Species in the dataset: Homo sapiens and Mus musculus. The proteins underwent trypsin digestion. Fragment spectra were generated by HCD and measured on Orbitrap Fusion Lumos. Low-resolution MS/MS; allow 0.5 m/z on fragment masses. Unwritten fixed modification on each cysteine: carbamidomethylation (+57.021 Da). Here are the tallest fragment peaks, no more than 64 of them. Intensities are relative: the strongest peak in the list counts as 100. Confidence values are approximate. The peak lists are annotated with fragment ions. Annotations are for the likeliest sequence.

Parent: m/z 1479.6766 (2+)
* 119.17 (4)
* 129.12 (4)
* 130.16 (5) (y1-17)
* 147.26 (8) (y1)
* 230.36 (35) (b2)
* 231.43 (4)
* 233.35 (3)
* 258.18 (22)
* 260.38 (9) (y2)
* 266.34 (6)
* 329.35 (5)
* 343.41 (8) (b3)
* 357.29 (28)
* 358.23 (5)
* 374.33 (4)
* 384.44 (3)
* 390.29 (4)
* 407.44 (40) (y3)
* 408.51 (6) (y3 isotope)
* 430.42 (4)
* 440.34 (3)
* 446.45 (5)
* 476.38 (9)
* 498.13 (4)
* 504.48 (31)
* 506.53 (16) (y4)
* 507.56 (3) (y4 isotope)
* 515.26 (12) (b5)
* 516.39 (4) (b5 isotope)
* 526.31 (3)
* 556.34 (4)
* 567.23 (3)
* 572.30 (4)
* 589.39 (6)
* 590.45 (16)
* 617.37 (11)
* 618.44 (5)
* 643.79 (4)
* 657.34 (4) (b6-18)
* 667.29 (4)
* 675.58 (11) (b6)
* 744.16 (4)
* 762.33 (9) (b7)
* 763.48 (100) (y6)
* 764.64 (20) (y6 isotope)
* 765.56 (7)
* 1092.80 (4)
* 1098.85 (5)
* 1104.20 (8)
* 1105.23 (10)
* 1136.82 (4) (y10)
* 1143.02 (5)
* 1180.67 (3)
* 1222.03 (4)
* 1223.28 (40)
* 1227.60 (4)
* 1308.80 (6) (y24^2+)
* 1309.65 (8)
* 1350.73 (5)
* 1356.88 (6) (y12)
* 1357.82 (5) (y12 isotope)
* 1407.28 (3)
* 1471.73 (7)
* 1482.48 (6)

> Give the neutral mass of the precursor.
M = (m/z − 1.00728) × 2 = 2957.339 Da.

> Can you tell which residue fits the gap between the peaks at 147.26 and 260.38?
The spacing of 113.12 matches leucine or isoleucine (L/I), whose residue mass is 113.08.

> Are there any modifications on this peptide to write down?
No reportable modification.

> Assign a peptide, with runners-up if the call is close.
TQLGDCSGIGDPTHYGYSTGQPCVFIK
Assignment confidence: high

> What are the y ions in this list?
y1, y2, y3, y4, y6, y10, y12 and y24.

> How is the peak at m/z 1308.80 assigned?
For m/z 1308.80, the assignment is y24^2+: the last 24 residues (GDCSGIGDPTHYGYSTGQPCVFIK), charge 2+.

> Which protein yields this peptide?
Sodium/potassium-transporting ATPase subunit beta-2 (Atp1b2, P14231, Mus musculus), residues 155 to 181.